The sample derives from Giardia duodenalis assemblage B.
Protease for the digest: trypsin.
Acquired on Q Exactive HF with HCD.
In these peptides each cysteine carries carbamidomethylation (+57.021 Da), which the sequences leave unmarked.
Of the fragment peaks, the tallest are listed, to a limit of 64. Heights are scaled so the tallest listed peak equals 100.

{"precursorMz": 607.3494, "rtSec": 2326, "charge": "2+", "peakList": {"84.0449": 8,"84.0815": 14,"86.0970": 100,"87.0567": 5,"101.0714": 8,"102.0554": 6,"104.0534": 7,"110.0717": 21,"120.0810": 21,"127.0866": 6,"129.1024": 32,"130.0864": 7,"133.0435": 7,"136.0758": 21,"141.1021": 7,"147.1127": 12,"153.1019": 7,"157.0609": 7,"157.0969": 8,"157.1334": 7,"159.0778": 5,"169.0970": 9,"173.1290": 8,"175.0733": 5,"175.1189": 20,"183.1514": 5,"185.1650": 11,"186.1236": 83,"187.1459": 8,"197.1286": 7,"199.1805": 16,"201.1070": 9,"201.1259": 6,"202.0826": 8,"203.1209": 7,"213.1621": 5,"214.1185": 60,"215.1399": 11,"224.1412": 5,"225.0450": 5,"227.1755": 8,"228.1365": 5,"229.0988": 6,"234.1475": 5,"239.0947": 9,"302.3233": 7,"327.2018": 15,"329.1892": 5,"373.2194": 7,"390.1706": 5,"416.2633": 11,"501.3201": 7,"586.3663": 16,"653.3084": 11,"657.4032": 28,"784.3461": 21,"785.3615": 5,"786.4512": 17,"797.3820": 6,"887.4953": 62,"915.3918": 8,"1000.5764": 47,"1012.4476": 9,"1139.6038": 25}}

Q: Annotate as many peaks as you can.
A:
84.04 imm. E-H2O
86.10 imm. L/I
87.06 a1
102.06 imm. E
175.12 y1
186.12 a2
187.15 IT-CO internal
197.13 IT-H2O internal
214.12 b2
215.14 IT internal
327.20 b3
416.26 y4
586.37 y6
657.40 y7
786.45 y8
887.50 y9
1000.58 y10

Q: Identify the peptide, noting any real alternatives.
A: NVITEAGLGALR
Estimated confidence: secure, 99%